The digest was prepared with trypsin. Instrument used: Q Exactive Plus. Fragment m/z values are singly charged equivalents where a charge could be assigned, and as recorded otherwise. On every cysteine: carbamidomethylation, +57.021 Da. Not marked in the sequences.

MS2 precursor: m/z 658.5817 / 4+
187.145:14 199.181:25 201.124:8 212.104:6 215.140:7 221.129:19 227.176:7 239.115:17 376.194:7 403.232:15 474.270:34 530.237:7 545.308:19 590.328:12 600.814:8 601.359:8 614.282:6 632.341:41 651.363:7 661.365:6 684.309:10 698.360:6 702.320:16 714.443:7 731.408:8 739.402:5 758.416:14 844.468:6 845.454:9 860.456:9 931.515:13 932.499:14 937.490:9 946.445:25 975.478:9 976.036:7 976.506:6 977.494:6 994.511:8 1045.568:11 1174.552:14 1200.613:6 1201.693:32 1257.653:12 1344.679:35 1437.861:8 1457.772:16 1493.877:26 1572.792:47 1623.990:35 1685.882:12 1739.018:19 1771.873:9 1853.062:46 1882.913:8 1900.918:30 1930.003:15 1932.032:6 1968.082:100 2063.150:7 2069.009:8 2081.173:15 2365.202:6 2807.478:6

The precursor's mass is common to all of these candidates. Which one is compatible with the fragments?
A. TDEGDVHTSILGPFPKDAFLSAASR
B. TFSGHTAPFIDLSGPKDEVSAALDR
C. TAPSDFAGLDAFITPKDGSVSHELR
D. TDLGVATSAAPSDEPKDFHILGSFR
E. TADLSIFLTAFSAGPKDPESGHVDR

Which one? B, TFSGHTAPFIDLSGPKDEVSAALDR.

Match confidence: 99%
Peaks accounted for: {"LS internal": 201.124, "a2": 221.129, "HT internal": 239.115, "y3": 403.232, "y4": 474.270, "b5": 530.237, "y5": 545.308, "y11++": 600.814, "y6": 632.341, "b7-H2O": 684.309, "b7": 702.320, "y7": 731.408, "y8": 860.456, "b9": 946.445, "y9": 975.478, "b11": 1174.552, "y11": 1200.613, "y12": 1257.653, "y13": 1344.679, "y14": 1457.772, "y15": 1572.792, "y16": 1685.882, "b17": 1771.873, "b18-H2O": 1882.913, "b18": 1900.918, "y18": 1930.003, "b20-H2O": 2069.009, "y23-H2O": 2365.202}